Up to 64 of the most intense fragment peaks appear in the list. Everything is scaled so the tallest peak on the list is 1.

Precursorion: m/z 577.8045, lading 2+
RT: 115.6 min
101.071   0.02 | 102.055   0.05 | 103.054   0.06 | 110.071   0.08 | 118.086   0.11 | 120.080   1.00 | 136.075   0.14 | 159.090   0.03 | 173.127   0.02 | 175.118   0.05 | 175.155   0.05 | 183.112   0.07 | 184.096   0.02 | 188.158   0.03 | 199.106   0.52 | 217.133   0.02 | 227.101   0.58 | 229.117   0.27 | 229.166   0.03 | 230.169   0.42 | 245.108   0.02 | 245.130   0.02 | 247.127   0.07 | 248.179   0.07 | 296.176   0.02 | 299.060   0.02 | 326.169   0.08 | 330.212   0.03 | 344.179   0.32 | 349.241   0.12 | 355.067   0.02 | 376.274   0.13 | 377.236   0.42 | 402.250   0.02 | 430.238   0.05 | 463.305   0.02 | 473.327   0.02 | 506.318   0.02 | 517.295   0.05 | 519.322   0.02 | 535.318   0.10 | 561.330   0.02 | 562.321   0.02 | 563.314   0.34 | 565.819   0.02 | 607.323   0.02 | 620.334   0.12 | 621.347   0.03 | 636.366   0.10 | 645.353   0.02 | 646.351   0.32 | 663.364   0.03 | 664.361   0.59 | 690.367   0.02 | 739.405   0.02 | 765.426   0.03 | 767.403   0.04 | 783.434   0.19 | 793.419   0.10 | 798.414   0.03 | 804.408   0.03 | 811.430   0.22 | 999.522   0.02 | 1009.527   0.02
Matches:
* [TMT6plex]-FWTFPEV (0.99)
Chemical formula: C56[13C]4H80N9[15N]O13
Theoretical neutral mass: 1153.6011 Da
Error: -5.7 ppm
Intensity explained: 79%
Residues whose order the peaks leave open: none
Explained peaks: 120.080: imm. F, 664.361: b3, 227.101: internal PE, 199.106: internal PE-CO, 377.236: b1, 230.169: whole tag, 563.314: b2, 646.351: b3-H2O, 344.179: y3, 229.117: y2-H2O, 811.430: b4, 783.434: a4, 349.241: a1, 118.086: y1, 636.366: a3, 793.419: b4-H2O, 535.318: a2, 326.169: y3-H2O, 247.127: y2, 102.055: imm. E, 159.090: imm. W

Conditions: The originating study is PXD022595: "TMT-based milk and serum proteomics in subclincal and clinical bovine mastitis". Sample origin: Bos taurus. BCA protein assay; 35 µg protein reduced (DTT), alkylated (IAA), acetone-precipitated, trypsin-digested; TMT sixplex labelling with pooled internal standard; DDA LC-MS/MS on Q Exactive. Digested with trypsin. The instrument was Q Exactive.